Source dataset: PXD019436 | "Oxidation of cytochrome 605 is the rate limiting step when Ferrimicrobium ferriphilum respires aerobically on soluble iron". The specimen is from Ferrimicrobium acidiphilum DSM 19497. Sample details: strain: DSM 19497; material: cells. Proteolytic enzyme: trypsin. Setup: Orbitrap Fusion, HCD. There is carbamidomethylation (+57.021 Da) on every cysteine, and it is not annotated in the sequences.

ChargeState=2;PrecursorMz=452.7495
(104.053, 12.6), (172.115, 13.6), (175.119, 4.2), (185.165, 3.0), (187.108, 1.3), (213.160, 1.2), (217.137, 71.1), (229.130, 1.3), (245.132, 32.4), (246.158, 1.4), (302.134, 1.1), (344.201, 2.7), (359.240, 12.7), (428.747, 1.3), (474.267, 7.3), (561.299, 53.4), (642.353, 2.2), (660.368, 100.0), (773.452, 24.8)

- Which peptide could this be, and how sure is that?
  MLVSDIAR
Probability correct: 0.99

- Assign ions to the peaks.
  104.053 M immonium
175.119 y1
185.165 int. LV-CO
187.108 int. VS
213.160 int. LV
217.137 a2
229.130 y2-NH3
245.132 b2
246.158 y2
302.134 int. VSD
344.201 b3
359.240 y3
474.267 y4
561.299 y5
642.353 y6-H2O
660.368 y6
773.452 y7

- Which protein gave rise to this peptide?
  HTH-type transcriptional regulator BetI (betI2, A0A0D8FQ59), residues 45 to 52.

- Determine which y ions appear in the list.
  y1, y2, y3, y4, y5, y6 and y7.